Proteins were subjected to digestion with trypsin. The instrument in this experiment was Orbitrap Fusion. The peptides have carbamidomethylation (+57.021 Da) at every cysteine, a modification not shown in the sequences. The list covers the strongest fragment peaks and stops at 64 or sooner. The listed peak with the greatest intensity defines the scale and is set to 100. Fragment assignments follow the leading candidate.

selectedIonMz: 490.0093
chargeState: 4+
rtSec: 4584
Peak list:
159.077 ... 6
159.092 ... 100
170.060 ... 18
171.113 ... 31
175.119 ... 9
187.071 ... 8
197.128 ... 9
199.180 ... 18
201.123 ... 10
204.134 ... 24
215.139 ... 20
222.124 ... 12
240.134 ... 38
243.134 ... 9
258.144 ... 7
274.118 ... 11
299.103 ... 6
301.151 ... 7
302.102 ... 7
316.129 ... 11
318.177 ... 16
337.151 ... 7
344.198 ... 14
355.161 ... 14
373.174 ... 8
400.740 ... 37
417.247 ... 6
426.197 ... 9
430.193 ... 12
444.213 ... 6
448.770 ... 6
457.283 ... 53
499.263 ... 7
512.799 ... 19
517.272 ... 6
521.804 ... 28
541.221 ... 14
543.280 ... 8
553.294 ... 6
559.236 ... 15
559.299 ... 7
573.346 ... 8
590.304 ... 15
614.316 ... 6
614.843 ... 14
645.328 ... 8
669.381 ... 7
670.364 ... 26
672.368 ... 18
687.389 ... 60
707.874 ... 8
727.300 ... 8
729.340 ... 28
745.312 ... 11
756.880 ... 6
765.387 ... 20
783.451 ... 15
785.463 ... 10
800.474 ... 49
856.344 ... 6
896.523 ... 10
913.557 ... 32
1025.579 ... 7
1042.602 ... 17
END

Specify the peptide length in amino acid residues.
The peptide is 17 residues long.

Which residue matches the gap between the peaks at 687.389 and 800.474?
A gap of 113.085 fits leucine or isoleucine (L/I), residue mass 113.084.

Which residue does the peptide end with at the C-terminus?
Lysine, symbol K.

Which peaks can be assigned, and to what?
204.134: y2+, 318.177: y3+, 417.247: y4+, 573.346: y5+, 687.389: y6+, 344.198: y6++, 800.474: y7+, 400.740: y7++, 913.557: y8+, 457.283: y8++, 1042.602: y9+, 521.804: y9++, 614.843: y10++, 707.874: y12++, 765.387: y13++, 553.294: y14+++, 171.113: b2+, 543.280: b5+, 614.316: b6+, 729.340: b7+, 301.151: y3-NH3+, 670.364: y6-NH3+, 783.451: y7-NH3+, 896.523: y8-NH3+, 448.770: y8-NH3++, 1025.579: y9-NH3+, 512.799: y9-H2O++, 756.880: y13-NH3++, 159.077: internal-DA-CO, 187.071: internal-DA, 215.139: internal-EL-CO, 240.134: internal-EK-H2O, 243.134: internal-EL, 258.144: internal-EK, 316.129: internal-WE, 355.161: internal-EKD-H2O, 373.174: internal-EKD, 430.193: internal-KDAD, 159.092: imm(W)

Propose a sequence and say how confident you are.
AVEKDADWELINRVNGK - 0.99

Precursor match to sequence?
We calculate m/z 490.0089, so the error is +0.8 ppm.

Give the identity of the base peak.
m/z 159.092 is labelled imm(W), which refers to the immonium ion of tryptophan.

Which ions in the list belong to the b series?
b2, b5, b6 and b7.

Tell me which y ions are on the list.
y2, y3, y4, y5, y6, y7, y8, y9, y10, y12, y13 and y14.